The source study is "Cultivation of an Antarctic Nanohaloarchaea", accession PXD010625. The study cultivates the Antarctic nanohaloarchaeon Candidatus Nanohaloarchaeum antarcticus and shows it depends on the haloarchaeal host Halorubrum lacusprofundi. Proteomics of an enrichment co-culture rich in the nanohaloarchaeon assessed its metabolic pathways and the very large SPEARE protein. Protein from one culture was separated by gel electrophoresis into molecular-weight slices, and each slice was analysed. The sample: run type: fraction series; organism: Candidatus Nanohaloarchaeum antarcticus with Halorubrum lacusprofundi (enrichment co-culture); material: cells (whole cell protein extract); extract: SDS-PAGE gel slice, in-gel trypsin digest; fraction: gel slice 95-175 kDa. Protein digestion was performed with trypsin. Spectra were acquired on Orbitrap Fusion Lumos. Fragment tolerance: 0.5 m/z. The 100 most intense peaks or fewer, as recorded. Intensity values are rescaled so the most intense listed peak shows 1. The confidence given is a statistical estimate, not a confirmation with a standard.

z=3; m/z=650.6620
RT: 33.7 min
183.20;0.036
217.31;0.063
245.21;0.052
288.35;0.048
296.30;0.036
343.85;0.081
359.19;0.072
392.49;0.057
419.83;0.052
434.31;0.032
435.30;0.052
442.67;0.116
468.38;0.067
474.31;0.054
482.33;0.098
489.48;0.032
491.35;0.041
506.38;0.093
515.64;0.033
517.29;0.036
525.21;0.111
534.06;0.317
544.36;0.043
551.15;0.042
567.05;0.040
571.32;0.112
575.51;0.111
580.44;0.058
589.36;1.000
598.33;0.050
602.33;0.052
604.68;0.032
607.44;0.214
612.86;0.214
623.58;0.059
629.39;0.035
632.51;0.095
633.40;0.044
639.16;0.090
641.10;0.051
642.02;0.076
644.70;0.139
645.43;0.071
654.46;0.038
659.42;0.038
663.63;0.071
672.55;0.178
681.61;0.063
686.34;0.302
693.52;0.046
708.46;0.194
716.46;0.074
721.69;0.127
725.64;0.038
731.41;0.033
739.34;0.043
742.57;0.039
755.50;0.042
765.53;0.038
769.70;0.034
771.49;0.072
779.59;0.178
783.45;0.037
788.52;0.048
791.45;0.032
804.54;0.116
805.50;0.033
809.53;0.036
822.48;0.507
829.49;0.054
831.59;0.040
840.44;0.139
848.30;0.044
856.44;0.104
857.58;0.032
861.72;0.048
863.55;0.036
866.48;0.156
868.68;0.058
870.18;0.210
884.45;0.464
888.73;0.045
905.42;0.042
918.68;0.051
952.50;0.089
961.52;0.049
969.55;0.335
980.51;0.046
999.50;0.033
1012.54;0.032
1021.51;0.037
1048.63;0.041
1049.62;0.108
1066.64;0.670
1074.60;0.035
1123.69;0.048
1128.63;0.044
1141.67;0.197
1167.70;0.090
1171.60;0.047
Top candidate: TRTDDPPTPFNTTAFIR (prob. 99%)
Modified residues: none
Mass error: -0.1 ppm
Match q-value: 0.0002
Residues whose order the peaks leave open: T1-T3, F15-R17
Annotation: y3 = 435.30 | y4 = 506.38 | y5 = 607.44 | y6 = 708.46 | y7 = 822.48 | y8 = 969.55 | y9 = 1066.64 | y9++ = 534.06 | y10 = 1167.70 | b3 = 359.19 | b4 = 474.31 | b5 = 589.36 | b6 = 686.34 | b6++ = 343.85 | b7 = 783.45 | b8 = 884.45 | b8++ = 442.67 | b9++ = 491.35 | b10 = 1128.63 | y7-H2O = 804.54 | y8-NH3 = 952.50 | y9-NH3 = 1049.62 | y10-H2O++ = 575.51 | b5-H2O = 571.32 | b8-H2O = 866.48 | b9-H2O++ = 482.33 | b11-H2O++ = 612.86 | b12++ or y12-H2O++ = 672.55 | parent-H2O+++ = 644.70